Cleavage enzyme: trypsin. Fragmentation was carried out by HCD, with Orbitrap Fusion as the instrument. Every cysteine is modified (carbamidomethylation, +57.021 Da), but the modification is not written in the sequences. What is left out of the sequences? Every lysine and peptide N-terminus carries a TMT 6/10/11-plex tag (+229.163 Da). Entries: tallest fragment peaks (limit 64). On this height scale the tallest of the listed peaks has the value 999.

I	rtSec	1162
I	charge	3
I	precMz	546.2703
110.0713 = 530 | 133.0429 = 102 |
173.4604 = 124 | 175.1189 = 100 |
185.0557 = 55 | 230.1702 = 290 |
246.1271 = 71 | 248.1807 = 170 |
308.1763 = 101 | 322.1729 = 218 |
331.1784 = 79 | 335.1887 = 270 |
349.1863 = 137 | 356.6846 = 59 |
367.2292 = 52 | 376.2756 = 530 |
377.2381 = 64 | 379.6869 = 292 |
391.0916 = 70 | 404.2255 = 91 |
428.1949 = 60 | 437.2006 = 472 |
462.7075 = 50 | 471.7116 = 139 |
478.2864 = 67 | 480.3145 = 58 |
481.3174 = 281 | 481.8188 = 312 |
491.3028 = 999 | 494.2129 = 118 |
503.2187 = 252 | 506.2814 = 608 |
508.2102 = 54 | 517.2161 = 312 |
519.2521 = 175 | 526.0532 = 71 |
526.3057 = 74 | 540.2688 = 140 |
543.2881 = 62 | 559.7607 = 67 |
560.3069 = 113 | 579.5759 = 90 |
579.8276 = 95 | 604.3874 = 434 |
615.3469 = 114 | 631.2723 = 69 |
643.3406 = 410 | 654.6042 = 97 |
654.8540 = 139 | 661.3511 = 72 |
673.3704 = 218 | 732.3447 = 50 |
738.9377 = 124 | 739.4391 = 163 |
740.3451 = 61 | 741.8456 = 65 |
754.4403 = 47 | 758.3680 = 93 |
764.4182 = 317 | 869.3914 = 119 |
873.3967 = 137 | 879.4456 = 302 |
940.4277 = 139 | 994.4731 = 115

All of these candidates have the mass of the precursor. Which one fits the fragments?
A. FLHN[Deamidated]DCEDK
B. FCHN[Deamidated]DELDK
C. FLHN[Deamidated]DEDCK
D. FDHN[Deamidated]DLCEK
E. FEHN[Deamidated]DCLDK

Answer: E

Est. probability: 90%
Marked peaks:
491.3028 y2+
506.2814 b2+
110.0713 imm. H
376.2756 y1+
437.2006 b5++
604.3874 y3+
643.3406 b3+
764.4182 y4+
517.2161 b6++
879.4456 y5+
379.6869 b4++
230.1702 intact tag
322.1729 b3++
540.2688 precursor-H2O+++
873.3967 b5+
994.4731 y6+
615.3469 a3+
133.0429 imm. C(cam)
758.3680 b4+
391.0916 N[Deamidated]DC internal
631.2723 b8++
478.2864 a2+
377.2381 b1+
428.1949 b5-H2O++
508.2102 b6-H2O++